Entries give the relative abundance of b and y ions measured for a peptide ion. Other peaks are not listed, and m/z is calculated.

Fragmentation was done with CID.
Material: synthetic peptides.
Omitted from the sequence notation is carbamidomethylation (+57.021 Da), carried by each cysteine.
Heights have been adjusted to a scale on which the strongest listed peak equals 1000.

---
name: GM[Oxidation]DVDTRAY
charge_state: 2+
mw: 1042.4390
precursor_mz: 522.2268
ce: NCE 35
masses: [182.081, 205.064, 253.118, 255.637, 320.091, 396.171, 409.219, 419.159, 420.198, 431.690, 493.716, 510.267, 534.186, 625.294, 635.234, 724.362, 791.335, 839.389, 862.372]
heights: [320, 170, 140, 40, 290, 40, 180, 480, 60, 430, 50, 300, 100, 1000, 60, 240, 250, 650, 430]
ion: ["y1+", "b2+", "y2+", "y4++", "b3+", "b7++", "y3+", "b4+", "y7++", "b8++", "y8++", "y4+", "b5+", "y5+", "b6+", "y6+", "b7+", "y7+", "b8+"]

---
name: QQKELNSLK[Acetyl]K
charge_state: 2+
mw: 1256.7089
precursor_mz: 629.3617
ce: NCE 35
masses: [257.124, 317.218, 371.198, 372.734, 385.219, 414.714, 430.302, 471.256, 501.303, 514.262, 517.334, 556.309, 565.332, 741.389, 744.461, 828.421, 873.504, 941.505, 1001.599, 1111.611, 1129.658]
heights: [130, 540, 50, 20, 80, 70, 190, 10, 660, 150, 440, 770, 130, 160, 570, 30, 1000, 140, 850, 200, 50]
ion: ["b2+", "y2+", "b6++", "y6++", "b3+", "b7++", "y3+", "b8++", "y8++", "b4+", "y4+", "b9++", "y9++", "b6+", "y6+", "b7+", "y7+", "b8+", "y8+", "b9+", "y9+"]

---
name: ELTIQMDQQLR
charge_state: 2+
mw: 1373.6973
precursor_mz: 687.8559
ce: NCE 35
masses: [243.134, 288.203, 344.182, 416.262, 457.266, 459.727, 516.269, 544.320, 566.793, 585.324, 623.335, 659.347, 716.365, 790.388, 831.392, 918.446, 959.450, 1031.530, 1087.509, 1132.578, 1200.593]
heights: [30, 100, 70, 130, 70, 90, 130, 170, 440, 100, 30, 470, 60, 680, 60, 1000, 50, 170, 50, 120, 100]
ion: ["b2+", "y2+", "b3+", "y3+", "b4+", "y7++", "y8++", "y4+", "y9++", "b5+", "y10++", "y5+", "b6+", "y6+", "b7+", "y7+", "b8+", "y8+", "b9+", "y9+", "b10+"]

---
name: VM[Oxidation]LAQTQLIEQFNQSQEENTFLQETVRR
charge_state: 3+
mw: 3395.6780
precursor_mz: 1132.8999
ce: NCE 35
masses: [360.195, 431.232, 524.799, 531.336, 559.291, 575.322, 632.344, 660.339, 696.865, 761.386, 788.397, 825.416, 868.932, 901.481, 932.961, 989.982, 1014.565, 1063.517, 1143.608, 1192.067, 1263.680, 1271.666, 1369.181, 1392.723, 1418.735, 1419.704, 1483.734, 1519.252, 1521.766, 1532.778, 1575.794, 1611.790, 1660.836]
heights: [50, 50, 40, 20, 30, 40, 60, 30, 100, 110, 40, 70, 270, 70, 110, 360, 100, 370, 20, 1000, 10, 40, 450, 10, 40, 860, 680, 610, 10, 10, 700, 20, 20]
ion: ["b3+", "b4+", "y8++", "y4+", "b5+", "y9++", "y10++", "b6+", "y11++", "y12++", "b7+", "y13++", "y14++", "b8+", "y15++", "y16++", "b9+", "y17++", "b10+", "y19++", "y10+", "b11+", "y22++", "y11+", "b12+", "y23++", "y24++", "y25++", "y12+", "b13+", "y26++", "b27++", "b14+"]

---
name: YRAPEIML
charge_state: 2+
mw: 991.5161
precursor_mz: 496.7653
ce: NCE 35
masses: [263.142, 320.172, 365.698, 376.226, 391.209, 431.218, 488.262, 602.322, 617.304, 673.359, 730.388, 861.429]
heights: [180, 30, 40, 20, 20, 1000, 60, 10, 50, 30, 410, 310]
ion: ["y2+", "b2+", "b6++", "y3+", "b3+", "b7++", "b4+", "y5+", "b5+", "y6+", "b6+", "b7+"]

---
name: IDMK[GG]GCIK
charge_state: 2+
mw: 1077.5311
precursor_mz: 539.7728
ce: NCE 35
masses: [229.118, 260.197, 360.159, 410.178, 420.228, 425.717, 477.249, 483.231, 602.297, 659.318, 719.387, 819.349, 850.427, 932.433, 965.454]
heights: [90, 30, 50, 10, 50, 1000, 580, 400, 200, 30, 260, 40, 290, 170, 150]
ion: ["b2+", "y2+", "b3+", "b6++", "y3+", "y6++", "y4+", "y7++", "b4+", "b5+", "y5+", "b6+", "y6+", "b7+", "y7+"]

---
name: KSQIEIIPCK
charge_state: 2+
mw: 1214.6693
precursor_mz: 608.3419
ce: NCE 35
masses: [216.134, 307.143, 404.196, 455.274, 457.277, 517.280, 544.294, 586.320, 630.364, 699.404, 759.407, 812.488, 872.491, 909.540, 1000.550, 1069.571, 1087.582]
heights: [30, 100, 1000, 10, 40, 160, 10, 80, 80, 150, 180, 950, 100, 40, 80, 110, 330]
ion: ["b2+", "y2+", "y3+", "b8++", "b4+", "y4+", "y9++", "b5+", "y5+", "b6+", "y6+", "b7+", "y7+", "b8+", "y8+", "b9+", "y9+"]

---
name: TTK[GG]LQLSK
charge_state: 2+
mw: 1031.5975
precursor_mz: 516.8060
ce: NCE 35
masses: [147.113, 203.103, 234.145, 238.147, 294.689, 343.695, 347.229, 400.237, 415.758, 443.753, 445.241, 466.282, 475.287, 558.325, 588.372, 686.383, 799.467, 830.509, 886.499, 931.557]
heights: [20, 220, 310, 10, 60, 50, 530, 40, 980, 170, 680, 700, 630, 290, 1000, 270, 420, 960, 350, 10]
ion: ["y1+", "b2+", "y2+", "y4++", "y5++", "b5++", "y3+", "b6++", "y6++", "b7++", "b3+", "y7++", "y4+", "b4+", "y5+", "b5+", "b6+", "y6+", "b7+", "y7+"]

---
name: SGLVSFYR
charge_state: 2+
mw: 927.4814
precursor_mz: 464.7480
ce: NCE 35
masses: [258.145, 336.179, 338.182, 357.213, 392.721, 444.245, 485.251, 572.283, 591.314, 671.351, 784.435]
heights: [360, 10, 50, 450, 110, 90, 150, 1000, 20, 490, 30]
ion: ["b3+", "y5++", "y2+", "b4+", "y6++", "b5+", "y3+", "y4+", "b6+", "y5+", "y6+"]

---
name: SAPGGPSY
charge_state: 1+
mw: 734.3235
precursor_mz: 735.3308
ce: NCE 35
masses: [366.166, 423.187, 554.257, 577.262]
heights: [30, 10, 30, 1000]
ion: ["y3+", "y4+", "b7+", "y6+"]

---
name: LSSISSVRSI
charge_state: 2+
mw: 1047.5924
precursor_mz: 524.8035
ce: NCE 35
masses: [201.123, 219.134, 288.155, 375.235, 401.239, 415.740, 424.745, 459.256, 468.261, 474.303, 488.271, 561.336, 575.304, 648.367, 674.372, 761.452, 830.473, 848.484, 917.505, 935.516]
heights: [120, 60, 50, 170, 80, 1000, 50, 180, 40, 150, 60, 290, 30, 790, 20, 100, 150, 280, 80, 50]
ion: ["b2+", "y2+", "b3+", "y3+", "b4+", "b8++", "y8++", "b9++", "y9++", "y4+", "b5+", "y5+", "b6+", "y6+", "b7+", "y7+", "b8+", "y8+", "b9+", "y9+"]